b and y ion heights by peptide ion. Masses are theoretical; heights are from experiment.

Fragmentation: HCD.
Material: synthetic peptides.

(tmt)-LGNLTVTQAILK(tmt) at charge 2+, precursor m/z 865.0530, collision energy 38
343.25;46 <b1>
376.28;100 <y1>
400.28;24 <b2>
489.36;76 <y2>
514.32;67 <b3>
602.44;34 <y3>
627.40;44 <b4>
673.48;33 <y4>
728.45;63 <b5>
801.54;17 <y5>
827.52;41 <b6>
902.59;39 <y6>
928.57;21 <b7>
1001.66;18 <y7>
1056.63;26 <b8>
1102.70;20 <y8>
1127.66;41 <b9>
1215.79;6 <y9>
1240.75;22 <b10>
1329.83;3 <y10>
1353.83;8 <b11>
1386.85;10 <y11>

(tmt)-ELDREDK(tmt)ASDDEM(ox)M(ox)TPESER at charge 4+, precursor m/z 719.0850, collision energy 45
175.12;54 <y1>
304.16;9 <y2>
309.15;12 <y5²⁺>
359.21;19 <b1>
372.22;8 <b4²⁺>
391.19;40 <y3>
436.74;5 <b5²⁺>
448.92;2 <b7³⁺>
472.30;12 <b2>
472.60;1 <b8³⁺>
494.25;39 <b6²⁺>
501.61;3 <b9³⁺>
520.24;17 <y4>
539.95;39 <b10³⁺>
578.30;71 <b11³⁺>
587.32;39 <b3>
617.29;100 <y5>
621.31;22 <b12³⁺>
670.32;3 <b13³⁺>
672.88;2 <b7²⁺>
718.34;15 <y6>
719.33;9 <b14³⁺>
751.91;1 <b9²⁺>
809.43;8 <b10²⁺>
857.39;4 <b18³⁺>
865.37;2 <y7>
866.94;20 <b11²⁺>
872.47;3 <b5>
931.46;9 <b12²⁺>
987.49;16 <b6>

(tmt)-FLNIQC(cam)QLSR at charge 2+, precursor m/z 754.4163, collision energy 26
175.12;48 <y1>
262.15;12 <y2>
375.24;6 <y3>
377.24;86 <b1>
490.32;54 <b2>
604.37;52 <b3>
663.32;19 <y5>
717.45;48 <b4>
791.38;39 <y6>
845.51;60 <b5>
904.47;28 <y7>
1005.54;22 <b6>
1018.51;79 <y8>
1131.59;100 <y9>
1133.60;38 <b7>
1246.68;25 <b8>
1333.71;35 <b9>

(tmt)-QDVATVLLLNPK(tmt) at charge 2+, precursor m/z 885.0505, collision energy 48
358.23;23 <b1>
376.28;21 <y1>
473.26;100 <b2>
473.33;51 <y2>
572.32;29 <b3>
587.37;4 <y3>
643.36;28 <b4>
744.41;27 <b5>
843.48;14 <b6>
956.56;9 <b7>
1069.65;1 <b8>

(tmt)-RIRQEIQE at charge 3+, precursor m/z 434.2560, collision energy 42
148.06;32 <y1>
193.64;9 <b1²⁺>
328.23;36 <b3²⁺>
386.27;7 <b1>
392.26;36 <b4²⁺>
456.78;100 <b5²⁺>
513.32;20 <b6²⁺>
577.35;2 <b7²⁺>
912.56;4 <b5>

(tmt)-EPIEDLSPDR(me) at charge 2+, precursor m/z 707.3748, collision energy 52
189.13;100 <y1>
304.16;2 <y2>
359.21;56 <b1>
401.21;9 <y3>
456.27;19 <b2>
488.25;4 <y4>
569.35;9 <b3>
601.33;12 <y5>
698.39;4 <b4>
716.36;2 <y6>
813.42;13 <b5>
845.40;1 <y7>

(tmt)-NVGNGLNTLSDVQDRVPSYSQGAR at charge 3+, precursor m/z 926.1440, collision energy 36
175.12;37 <y1>
303.18;5 <y3>
344.21;53 <b1>
443.28;26 <b2>
518.27;5 <y5>
560.80;79 <y10²⁺>
614.35;16 <b4>
671.37;26 <b5>
731.87;100 <y13²⁺>
784.45;26 <b6>
789.39;5 <y14²⁺>
865.42;68 <y8>
889.45;5 <y16²⁺>
898.49;21 <b7>
906.97;16 <b15²⁺>
956.51;5 <b16²⁺>
964.48;26 <y9>
996.99;5 <y18²⁺>
999.54;16 <b8>
1082.04;11 <y20²⁺>
1112.63;5 <b9>
1120.59;11 <y10>
1167.58;26 <y22²⁺>
1199.66;5 <b10>
1217.11;11 <y23²⁺>
1266.14;11 <b22²⁺>
1301.66;16 <b23²⁺>
1314.69;26 <b11>
1656.84;5 <b14>

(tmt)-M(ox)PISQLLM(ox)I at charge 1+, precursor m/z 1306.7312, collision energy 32
279.14;9 <y2>
377.21;100 <b1>
392.22;7 <y3>
474.26;7 <b2>
505.31;2 <y4>
587.34;46 <b3>
674.37;30 <b4>
802.43;52 <b5>
915.52;59 <b6>
930.53;23 <y8>
1028.60;47 <b7>
1175.64;10 <b8>

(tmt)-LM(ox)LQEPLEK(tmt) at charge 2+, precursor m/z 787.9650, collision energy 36
343.25;38 <b1>
376.28;36 <y1>
490.29;15 <b2>
505.32;15 <y2>
603.37;6 <b3>
618.40;4 <y3>
715.46;100 <y4>
731.43;11 <b4>
844.50;22 <y5>
860.47;18 <b5>
972.56;15 <y6>
1070.61;2 <b7>
1085.64;13 <y7>
1199.65;5 <b8>
1232.68;3 <y8>

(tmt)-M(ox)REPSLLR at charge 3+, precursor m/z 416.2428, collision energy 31
175.12;40 <y1>
267.16;5 <b2²⁺>
288.20;14 <y2>
293.19;17 <y5²⁺>
331.68;5 <b3²⁺>
377.21;3 <b1>
401.29;22 <y3>
423.72;5 <b5²⁺>
435.76;26 <y7²⁺>
480.26;12 <b6²⁺>
488.32;35 <y4>
536.80;5 <b7²⁺>
585.37;100 <y5>
714.41;14 <y6>
959.52;1 <b6>

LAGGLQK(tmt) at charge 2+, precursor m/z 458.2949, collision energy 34
185.13;24 <b2>
242.15;6 <b3>
299.17;6 <b4>
376.28;92 <y1>
504.33;100 <y2>
617.42;18 <y3>
674.44;9 <y4>
731.46;66 <y5>
802.50;11 <y6>

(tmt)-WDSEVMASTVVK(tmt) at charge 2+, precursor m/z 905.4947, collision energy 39
376.28;100 <y1>
416.25;26 <b1>
475.34;49 <y2>
531.28;69 <b2>
574.41;18 <y3>
618.31;17 <b3>
675.46;13 <y4>
747.35;65 <b4>
762.49;22 <y5>
833.53;16 <y6>
846.42;51 <b5>
964.57;18 <y7>
977.46;29 <b6>
1048.50;17 <b7>
1063.64;7 <y8>
1135.53;9 <b8>
1236.58;5 <b9>
1279.71;7 <y10>
1335.65;4 <b10>
1394.74;3 <y11>
1434.71;4 <b11>

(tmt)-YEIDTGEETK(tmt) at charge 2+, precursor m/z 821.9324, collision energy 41
376.28;40 <y1>
393.23;61 <b1>
477.32;37 <y2>
522.28;100 <b2>
606.37;16 <y3>
635.36;15 <b3>
735.41;5 <y4>
750.39;52 <b4>
792.43;11 <y5>
851.43;7 <b5>
893.48;19 <y6>
908.46;7 <b6>
1008.50;8 <y7>
1037.50;9 <b7>
1121.59;4 <y8>
1166.54;5 <b8>
1250.63;3 <y9>
1267.59;1 <b9>